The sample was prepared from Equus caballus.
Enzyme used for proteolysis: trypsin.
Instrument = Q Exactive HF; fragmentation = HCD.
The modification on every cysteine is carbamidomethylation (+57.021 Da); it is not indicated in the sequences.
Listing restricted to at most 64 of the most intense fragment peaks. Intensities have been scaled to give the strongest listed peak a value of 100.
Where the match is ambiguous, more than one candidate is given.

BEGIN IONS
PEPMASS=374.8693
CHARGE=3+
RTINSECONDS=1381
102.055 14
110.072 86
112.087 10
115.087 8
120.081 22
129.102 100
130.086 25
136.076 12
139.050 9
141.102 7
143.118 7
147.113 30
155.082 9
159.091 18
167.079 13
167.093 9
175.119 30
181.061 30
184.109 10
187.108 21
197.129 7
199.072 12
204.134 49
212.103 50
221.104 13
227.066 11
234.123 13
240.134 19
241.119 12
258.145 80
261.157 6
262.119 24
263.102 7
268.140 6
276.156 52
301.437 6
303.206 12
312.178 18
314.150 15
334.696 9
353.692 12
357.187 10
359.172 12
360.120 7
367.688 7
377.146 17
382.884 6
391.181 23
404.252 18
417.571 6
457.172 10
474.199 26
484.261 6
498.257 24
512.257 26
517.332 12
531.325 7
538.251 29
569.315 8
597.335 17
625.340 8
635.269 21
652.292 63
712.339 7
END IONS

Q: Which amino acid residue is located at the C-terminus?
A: Arginine [R].

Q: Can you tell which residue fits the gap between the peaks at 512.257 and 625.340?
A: Subtraction gives 113.083, which matches the residue mass of leucine or isoleucine (L/I) (113.084).

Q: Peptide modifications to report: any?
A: None to report.

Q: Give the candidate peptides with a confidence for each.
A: RPNSGLWHR
Conf.: 0.95

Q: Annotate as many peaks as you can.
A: 110.072: imm H, 112.087: imm R-NH3, 159.091: imm W, 175.119: y1, 241.119: y3-NH3++, 312.178: y2, 484.261: a5, 498.257: y3, 512.257: b5, 625.340: b6

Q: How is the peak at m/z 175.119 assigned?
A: The peak at m/z 175.119 belongs to y1, i.e. the last residue (R), charge 1+.

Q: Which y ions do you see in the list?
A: y1, y2 and y3.